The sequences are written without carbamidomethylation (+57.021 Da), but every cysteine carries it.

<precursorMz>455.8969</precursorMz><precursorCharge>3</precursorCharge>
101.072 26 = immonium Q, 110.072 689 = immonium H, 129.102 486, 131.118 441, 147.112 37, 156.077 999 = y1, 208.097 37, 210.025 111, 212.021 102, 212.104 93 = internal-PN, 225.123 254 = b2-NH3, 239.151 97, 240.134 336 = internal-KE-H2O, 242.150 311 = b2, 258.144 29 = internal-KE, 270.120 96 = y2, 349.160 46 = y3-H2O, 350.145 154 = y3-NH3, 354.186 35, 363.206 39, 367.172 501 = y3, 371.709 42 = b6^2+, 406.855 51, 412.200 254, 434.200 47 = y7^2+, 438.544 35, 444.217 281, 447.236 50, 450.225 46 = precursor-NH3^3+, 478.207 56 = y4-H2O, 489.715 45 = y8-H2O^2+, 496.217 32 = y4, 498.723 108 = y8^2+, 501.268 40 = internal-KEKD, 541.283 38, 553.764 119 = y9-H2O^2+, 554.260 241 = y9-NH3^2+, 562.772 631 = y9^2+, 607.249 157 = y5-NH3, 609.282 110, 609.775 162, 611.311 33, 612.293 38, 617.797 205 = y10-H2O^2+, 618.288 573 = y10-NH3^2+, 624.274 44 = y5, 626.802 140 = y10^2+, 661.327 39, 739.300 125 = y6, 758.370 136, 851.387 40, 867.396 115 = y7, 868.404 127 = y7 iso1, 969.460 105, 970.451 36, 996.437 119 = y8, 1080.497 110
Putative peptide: IQKEKDQEPNH
Reliability: 0.99
Molecular formula: C57H92N18O21; Theoretical neutral mass: 1364.6684 Da; Share of listed intensity explained: 69%; Bonds covered: 10 of 10; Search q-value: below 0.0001; From protein: Translational regulator CsrA (csrA, O69078)

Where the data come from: Sample from Pseudomonas aeruginosa PAO1. For digestion, trypsin was used. Acquired on Q Exactive.